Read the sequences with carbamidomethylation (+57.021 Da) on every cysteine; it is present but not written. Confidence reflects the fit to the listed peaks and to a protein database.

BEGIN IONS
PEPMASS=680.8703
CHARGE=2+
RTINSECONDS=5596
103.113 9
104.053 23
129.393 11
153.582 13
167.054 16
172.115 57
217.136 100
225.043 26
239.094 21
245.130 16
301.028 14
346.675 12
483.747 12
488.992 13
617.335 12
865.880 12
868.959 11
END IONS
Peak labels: 245.130 b2 | 217.136 a2 | 104.053 immonium M
Peptide call: MIADTIVEVLEK [low]
Measured neutral mass: 1359.726 Da

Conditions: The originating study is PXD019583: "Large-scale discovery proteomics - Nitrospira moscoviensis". Organism of origin: Nitrospira moscoviensis. Experimental condition: run type: fraction series; strain: M-1; genome: NZ_CP011801.1; material: cells; medium: NOB mineral salts medium with nitrite; setting: membrane bioreactor, steady state; extract: soluble protein fraction, high pH reversed-phase fractionated; fraction: high pH fraction 4. Proteins were digested with trypsin. Spectra were acquired on Q Exactive.